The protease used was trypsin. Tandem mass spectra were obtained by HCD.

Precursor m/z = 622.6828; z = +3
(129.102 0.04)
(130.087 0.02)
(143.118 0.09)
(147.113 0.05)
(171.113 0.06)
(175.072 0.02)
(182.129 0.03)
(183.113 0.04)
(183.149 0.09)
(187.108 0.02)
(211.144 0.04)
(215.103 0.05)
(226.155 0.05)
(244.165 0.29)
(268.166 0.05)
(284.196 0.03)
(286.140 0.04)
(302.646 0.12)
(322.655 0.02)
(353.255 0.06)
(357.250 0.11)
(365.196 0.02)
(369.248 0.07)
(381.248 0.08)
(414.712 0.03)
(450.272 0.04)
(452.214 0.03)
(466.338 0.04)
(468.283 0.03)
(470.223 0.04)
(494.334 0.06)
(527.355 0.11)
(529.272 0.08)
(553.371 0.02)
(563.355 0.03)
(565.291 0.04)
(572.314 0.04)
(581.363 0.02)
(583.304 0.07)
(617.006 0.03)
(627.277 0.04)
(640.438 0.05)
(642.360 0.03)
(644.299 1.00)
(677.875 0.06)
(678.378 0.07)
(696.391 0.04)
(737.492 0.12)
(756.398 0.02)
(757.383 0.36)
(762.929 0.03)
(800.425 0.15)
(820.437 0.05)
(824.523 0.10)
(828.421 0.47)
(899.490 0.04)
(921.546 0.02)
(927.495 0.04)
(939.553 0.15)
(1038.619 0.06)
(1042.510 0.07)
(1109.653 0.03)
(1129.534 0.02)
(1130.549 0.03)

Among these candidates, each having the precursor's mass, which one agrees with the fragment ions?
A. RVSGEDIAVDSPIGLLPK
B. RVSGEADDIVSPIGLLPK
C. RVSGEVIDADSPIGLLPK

It's A: RVSGEDIAVDSPIGLLPK. Matching b and y ions: 19 for A, 11 for B and 13 for C.

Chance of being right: 0.99
Fragment assignments: 644.299 = b6 | 828.421 = b8 | 757.383 = b7 | 244.165 = y2 | 800.425 = a8 | 939.553 = y9 | 737.492 = y7 | 527.355 = y5 | 357.250 = y3 | 824.523 = y8 | 183.149 = internal PI-CO | 143.118 = internal AV-CO | 381.248 = internal PIGL | 529.272 = b5 | 1042.510 = b10 | 369.248 = y7 2+ | 494.334 = internal PIGLL | 171.113 = internal AV | 1038.619 = y10 | 215.103 = internal VD | 147.113 = y1 | 226.155 = y2-H2O | 268.166 = internal PIG | 640.438 = y6 | 899.490 = a9 | 211.144 = internal PI | 286.140 = internal AVD | 927.495 = b9 | 627.277 = b6-NH3 | 129.102 = y1-H2O | 414.712 = b8 2+ | 617.006 = p-NH3 3+ | 1109.653 = y11 | 284.196 = internal IAV | 921.546 = y9-H2O | 130.087 = y1-NH3 | 187.108 = internal VS | 322.655 = b6 2+